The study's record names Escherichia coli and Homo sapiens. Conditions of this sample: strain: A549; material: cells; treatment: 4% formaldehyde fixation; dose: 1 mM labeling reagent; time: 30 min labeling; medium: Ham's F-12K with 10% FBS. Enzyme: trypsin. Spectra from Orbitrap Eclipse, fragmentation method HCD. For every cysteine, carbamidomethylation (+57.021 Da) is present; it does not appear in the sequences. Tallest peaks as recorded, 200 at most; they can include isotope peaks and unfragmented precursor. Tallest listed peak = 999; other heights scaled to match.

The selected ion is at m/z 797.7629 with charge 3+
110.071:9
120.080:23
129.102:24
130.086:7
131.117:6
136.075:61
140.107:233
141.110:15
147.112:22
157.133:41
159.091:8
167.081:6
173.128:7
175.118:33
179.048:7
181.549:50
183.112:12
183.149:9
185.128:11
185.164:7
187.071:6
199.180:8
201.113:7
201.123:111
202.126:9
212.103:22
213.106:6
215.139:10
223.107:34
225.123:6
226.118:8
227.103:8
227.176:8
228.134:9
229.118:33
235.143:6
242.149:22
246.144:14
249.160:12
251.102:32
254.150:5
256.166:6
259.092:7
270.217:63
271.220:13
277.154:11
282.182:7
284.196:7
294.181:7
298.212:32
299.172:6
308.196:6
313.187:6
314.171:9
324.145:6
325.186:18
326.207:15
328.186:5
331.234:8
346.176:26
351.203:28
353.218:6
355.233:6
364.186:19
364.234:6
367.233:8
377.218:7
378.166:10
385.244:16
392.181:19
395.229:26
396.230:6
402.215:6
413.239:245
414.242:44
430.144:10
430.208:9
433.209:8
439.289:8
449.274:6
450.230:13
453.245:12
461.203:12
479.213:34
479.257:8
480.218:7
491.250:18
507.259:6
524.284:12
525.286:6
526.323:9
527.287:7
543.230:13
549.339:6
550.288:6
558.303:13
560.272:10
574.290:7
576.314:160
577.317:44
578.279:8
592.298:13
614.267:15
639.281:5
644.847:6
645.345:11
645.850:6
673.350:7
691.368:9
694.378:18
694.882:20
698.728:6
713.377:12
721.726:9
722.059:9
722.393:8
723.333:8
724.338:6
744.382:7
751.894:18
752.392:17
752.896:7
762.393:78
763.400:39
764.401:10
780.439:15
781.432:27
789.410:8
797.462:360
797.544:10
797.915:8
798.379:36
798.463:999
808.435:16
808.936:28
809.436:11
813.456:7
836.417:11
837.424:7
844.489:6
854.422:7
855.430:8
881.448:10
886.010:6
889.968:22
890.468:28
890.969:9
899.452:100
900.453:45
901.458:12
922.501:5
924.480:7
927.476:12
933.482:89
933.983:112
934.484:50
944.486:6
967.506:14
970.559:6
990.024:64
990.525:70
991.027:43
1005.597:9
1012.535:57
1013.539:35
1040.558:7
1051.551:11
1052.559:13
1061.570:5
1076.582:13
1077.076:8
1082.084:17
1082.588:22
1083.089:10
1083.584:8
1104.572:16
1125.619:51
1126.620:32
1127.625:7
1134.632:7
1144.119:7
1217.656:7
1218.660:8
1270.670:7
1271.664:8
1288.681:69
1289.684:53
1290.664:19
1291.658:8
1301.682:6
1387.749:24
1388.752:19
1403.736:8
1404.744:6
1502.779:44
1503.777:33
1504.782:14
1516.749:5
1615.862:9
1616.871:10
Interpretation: DLK(prop)LSYLDVYLIHWPQGFK
P(correct): 90%
Close rivals: none found
Elemental formula: C117H171N25O29; Monoisotopic mass: 2390.2675 Da; Error: -0.2 ppm; Matched intensity: 51%; Backbone bonds with an ion: 17 of 18; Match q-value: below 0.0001; Neutral mass: 2390.267 Da; Residues the ladder does not order: D1-L2
Interpreted peaks: 110.07 is immonium H, 120.08 is immonium F, 129.10 is y1-H2O, 130.09 is y1-NH3, 136.08 is immonium Y, 147.11 is y1, 159.09 is immonium W, 199.18 is int. LI-CO, 201.12 is a2, 202.13 is a2 iso1, 223.11 is int. SY-CO, 226.12 is int. PQ, 227.18 is int. LI, 229.12 is b2, 251.10 is int. SY, 270.22 is int. LK(prop)-CO, 271.22 is int. LK(prop)-CO iso1, 277.15 is y2-NH3, 294.18 is y2, 298.21 is int. LK(prop), 324.15 is int. HW, 328.19 is int. LDV, 346.18 is int. LSY-H2O, 351.20 is y3, 364.19 is int. LSY, 364.23 is int. LIH, 378.17 is int. DVY, 385.24 is a3, 392.18 is int. YLD, 395.23 is b3-H2O, 396.23 is b3-H2O iso1, 413.24 is b3, 414.24 is b3 iso1, 430.21 is int. PQGF, 450.23 is y7^2, 479.21 is int. SYLD, 479.26 is y4, 480.22 is int. SYLD iso1, 491.25 is int. YLDV, 526.32 is b4, 576.31 is y5, 577.32 is y5 iso1, 644.85 is y10^2, 694.38 is y11^2, 694.88 is y11^2 iso1, 721.73 is y17^3, 722.06 is y17^3 iso1, 722.39 is y17^3 iso2, 751.89 is y12^2, 752.39 is y12^2 iso1, 752.90 is y12^2 iso2, 762.39 is y6, 763.40 is y6 iso1, 764.40 is y6 iso2, 808.44 is y13^2, 808.94 is y13^2 iso1, 809.44 is y13^2 iso2, 881.45 is y14-NH3^2, 889.97 is y14^2, 890.47 is y14^2 iso1, 890.97 is y14^2 iso2, 899.45 is y7, 900.45 is y7 iso1, 901.46 is y7 iso2, 924.48 is y15-H2O^2, 933.48 is y15^2, 933.98 is y15^2 iso1, 934.48 is y15^2 iso2, 990.02 is y16^2, 990.53 is y16^2 iso1, 991.03 is y16^2 iso2, 1012.54 is y8, 1013.54 is y8 iso1, 1082.08 is y17^2, 1082.59 is y17^2 iso1, 1083.09 is y17^2 iso2, 1083.58 is y17^2 iso3, 1125.62 is y9, 1126.62 is y9 iso1, 1127.63 is y9 iso2, 1271.66 is y10-NH3, 1288.68 is y10, 1289.68 is y10 iso1, 1387.75 is y11, 1388.75 is y11 iso1, 1502.78 is y12, 1503.78 is y12 iso1, 1504.78 is y12 iso2, 1615.86 is y13, 1616.87 is y13 iso1